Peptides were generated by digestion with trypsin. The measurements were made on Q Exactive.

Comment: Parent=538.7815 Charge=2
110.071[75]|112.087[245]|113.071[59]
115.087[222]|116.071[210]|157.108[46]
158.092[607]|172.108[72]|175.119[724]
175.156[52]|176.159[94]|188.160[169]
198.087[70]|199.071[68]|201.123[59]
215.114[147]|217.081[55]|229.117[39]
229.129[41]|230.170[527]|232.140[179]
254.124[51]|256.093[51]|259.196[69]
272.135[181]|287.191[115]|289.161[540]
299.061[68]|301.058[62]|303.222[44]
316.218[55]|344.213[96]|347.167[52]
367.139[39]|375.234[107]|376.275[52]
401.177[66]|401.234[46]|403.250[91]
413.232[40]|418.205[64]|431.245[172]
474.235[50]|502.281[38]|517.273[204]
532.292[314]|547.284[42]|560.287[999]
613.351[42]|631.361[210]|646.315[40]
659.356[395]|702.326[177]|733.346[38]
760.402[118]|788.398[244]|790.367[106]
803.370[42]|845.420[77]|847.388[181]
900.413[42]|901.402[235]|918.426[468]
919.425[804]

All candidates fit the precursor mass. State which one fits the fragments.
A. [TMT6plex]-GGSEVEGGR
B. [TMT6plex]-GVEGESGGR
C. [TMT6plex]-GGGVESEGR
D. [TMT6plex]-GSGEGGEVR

Option A, [TMT6plex]-GGSEVEGGR. Ion types: b and y; matched: 15 for A, 7 for B, 8 for C and 8 for D.

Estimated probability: 0.99
Peak identities: imm(R-NH3) 112.087, y1-H2O+ 157.108, y1-NH3+ 158.092, y1+ 175.119, int. SE-H2O 199.071, int. EV-CO 201.123, y2-NH3+ 215.114, int. SE 217.081, int. EV 229.117, whole tag 230.170, y2+ 232.140, a1+ 259.196, y3-NH3+ 272.135, b1+ 287.191, y3+ 289.161, a2+ 316.218, b2+ 344.213, y4-NH3+ 401.177, a3+ 403.250, b3-H2O+ 413.232, y4+ 418.205, b3+ 431.245, y5+ 517.273, a4+ 532.292, b4+ 560.287, a5+ 631.361, y6+ 646.315, b5+ 659.356, y7+ 733.346, a6+ 760.402, b6+ 788.398, y8+ 790.367, b7+ 845.420